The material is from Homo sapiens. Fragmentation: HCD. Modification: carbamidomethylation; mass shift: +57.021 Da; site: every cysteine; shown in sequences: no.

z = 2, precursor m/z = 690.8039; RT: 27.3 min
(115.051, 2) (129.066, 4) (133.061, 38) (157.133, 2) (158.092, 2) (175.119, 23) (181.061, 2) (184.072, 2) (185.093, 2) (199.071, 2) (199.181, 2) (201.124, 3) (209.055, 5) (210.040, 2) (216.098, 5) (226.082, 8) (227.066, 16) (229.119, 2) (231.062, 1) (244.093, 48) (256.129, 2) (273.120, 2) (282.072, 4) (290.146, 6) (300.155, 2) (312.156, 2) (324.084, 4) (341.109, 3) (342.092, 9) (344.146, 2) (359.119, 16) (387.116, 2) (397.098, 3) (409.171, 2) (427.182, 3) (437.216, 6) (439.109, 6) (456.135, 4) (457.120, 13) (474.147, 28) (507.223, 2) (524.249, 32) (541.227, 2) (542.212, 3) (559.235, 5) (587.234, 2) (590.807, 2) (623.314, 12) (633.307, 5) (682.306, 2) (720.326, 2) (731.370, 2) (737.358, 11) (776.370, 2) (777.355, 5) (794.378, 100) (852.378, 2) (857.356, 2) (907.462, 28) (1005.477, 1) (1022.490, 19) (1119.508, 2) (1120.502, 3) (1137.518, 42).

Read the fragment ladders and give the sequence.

A neutral mass of 1379.593 Da follows from the precursor at m/z 690.8039 with charge 2+.

y ladder (C-terminus first), start = water + proton (19.018):
y1 175.119: +156.101 = R
y2 290.146: +115.027 = D
y3 437.216: +147.070 = F
y4 524.249: +87.033 = S
y5 623.314: +99.065 = V
y6 737.358: +114.044 = N
y7 794.378: +57.020 = G
y8 907.462: +113.084 = L/I
y9 1022.490: +115.028 = D
y10 1137.518: +115.028 = D
MH+ - last y ion: 243.08 = possibly D + Q, or E + N, or G + W (order not shown)

b ladder, read from the N-terminal end, beginning with a proton (1.007):
b2 244.093: +243.086 = possibly D + Q, or E + N, or G + W (order not shown)
b3 359.119: +115.026 = D
b4 474.147: +115.028 = D
b5 587.234: +113.087 = L/I
b(n) 857.356: +270.122 = a gap of unknown composition

From these steps alone: [243.086]DDLGNVSFDR. Read L as L or I.

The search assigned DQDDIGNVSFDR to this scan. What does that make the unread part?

DQ weighs 243.086, for the gap of 243.086.
Its calculated mass is 1379.595 Da, and the precursor gives 1379.593.

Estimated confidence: almost certain, 99%
Peak assignments:
* 158.092 = y1-NH3
* 175.119 = y1
* 201.124 = int(DI-CO)
* 216.098 = a2
* 226.082 = b2-H2O
* 227.066 = b2-NH3
* 229.119 = int(DI)
* 231.062 = int(DD)
* 244.093 = b2
* 273.120 = y2-NH3
* 290.146 = y2
* 341.109 = b3-H2O
* 342.092 = b3-NH3
* 344.146 = int(DDI)
* 359.119 = b3
* 437.216 = y3
* 456.135 = b4-H2O
* 457.120 = b4-NH3
* 474.147 = b4
* 507.223 = y4-NH3
* 524.249 = y4
* 559.235 = a5
* 587.234 = b5
* 623.314 = y5
* 720.326 = y6-NH3
* 737.358 = y6
* 776.370 = y7-H2O
* 777.355 = y7-NH3
* 794.378 = y7
* 857.356 = b8
* 907.462 = y8
* 1022.490 = y9
* 1119.508 = y10-H2O
* 1120.502 = y10-H2O iso1
* 1137.518 = y10